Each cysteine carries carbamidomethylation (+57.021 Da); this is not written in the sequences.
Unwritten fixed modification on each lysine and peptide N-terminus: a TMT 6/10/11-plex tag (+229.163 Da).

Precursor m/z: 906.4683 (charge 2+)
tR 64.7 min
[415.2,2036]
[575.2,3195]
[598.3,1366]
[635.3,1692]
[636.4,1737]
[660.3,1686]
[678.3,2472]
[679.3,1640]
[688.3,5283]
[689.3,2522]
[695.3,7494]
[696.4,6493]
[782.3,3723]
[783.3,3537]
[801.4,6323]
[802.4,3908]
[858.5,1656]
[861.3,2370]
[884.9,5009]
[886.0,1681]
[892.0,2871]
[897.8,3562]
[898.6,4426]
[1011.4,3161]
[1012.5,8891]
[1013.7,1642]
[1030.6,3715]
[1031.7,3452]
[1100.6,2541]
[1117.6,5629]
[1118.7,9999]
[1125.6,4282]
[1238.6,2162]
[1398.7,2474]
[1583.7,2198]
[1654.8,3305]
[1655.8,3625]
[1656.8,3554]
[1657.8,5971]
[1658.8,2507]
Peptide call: GQCLITQSPPYYR (0.99)
Precursor error: -1.0 ppm
Share of listed intensity explained: 46%
Bonds covered: 7 of 12
Protein match: Factor VII-activating protease (HABP2, Q14520)
Location: 123-135
Organism: Homo sapiens
Observed mass: 1810.922 Da
Order not fixed by the main ion series: G1-Q2, T6-Q7, P10-R13
Marked peaks:
y4+: 598.3
y5+: 695.3
y6+: 782.3
y8+: 1011.4
b2+: 415.2
b3+: 575.2
b4+: 688.3
b5+: 801.4
b7+: 1030.6
b8+: 1117.6
y5-NH3+: 678.3
b7-H2O+: 1012.5
b8-NH3+: 1100.6
a4+: 660.3
p-H2O++: 897.8
b4+ iso1: 689.3
b5+ iso1: 802.4

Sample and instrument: Derived from Homo sapiens. The sample: material: bronchoalveolar lavage fluid supernatant; mixed groups: active TB pretreatment and end of treatment in one TMT set; extract: albumin and IgG depleted, C18 StageTip fractionated peptides; fraction: fraction 5. For digestion, trypsin was used. Acquired on Orbitrap Fusion Lumos with CID. The fragment scans are low resolution (about ±0.5 m/z).